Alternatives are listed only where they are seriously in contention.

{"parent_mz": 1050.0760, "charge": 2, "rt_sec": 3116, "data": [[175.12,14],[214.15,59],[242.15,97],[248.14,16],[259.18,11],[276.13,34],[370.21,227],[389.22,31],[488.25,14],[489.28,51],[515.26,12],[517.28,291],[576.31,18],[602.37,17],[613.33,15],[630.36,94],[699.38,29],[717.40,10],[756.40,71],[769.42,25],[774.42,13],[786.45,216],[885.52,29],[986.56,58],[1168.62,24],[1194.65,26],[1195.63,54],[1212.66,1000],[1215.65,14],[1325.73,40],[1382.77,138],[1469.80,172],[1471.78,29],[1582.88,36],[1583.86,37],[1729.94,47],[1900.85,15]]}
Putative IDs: {"(+57.02)-IAQFLSGIPETVPLSTVNR": "fair, 70%"}
Neutral mass: 2098.137 Da
Fragment matches:
y1	175.12
a2	214.15
b2	242.15
int. QF-CO	248.14
int. QF	276.13
b3	370.21
int. QFL	389.22
y4	489.28
b4	517.28
y5	576.31
a5	602.37
b5-NH3	613.33
b5	630.36
b6-H2O	699.38
b6	717.40
b7-H2O	756.40
y7-NH3	769.42
b7	774.42
y7	786.45
y8	885.52
y9	986.56
y11-H2O	1194.65
y11-NH3	1195.63
y11	1212.66
y12	1325.73
y13	1382.77
y14	1469.80
y15	1582.88
y16	1729.94

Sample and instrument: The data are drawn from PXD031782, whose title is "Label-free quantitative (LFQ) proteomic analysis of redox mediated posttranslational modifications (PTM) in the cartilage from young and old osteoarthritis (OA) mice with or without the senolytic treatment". Biological source: Mus musculus. Experimental condition: strain: C57BL/6; material: knee joint cartilage; health: osteoarthritis (anterior cruciate ligament transection). The proteins underwent trypsin digestion. MS instrument: Q Exactive HF.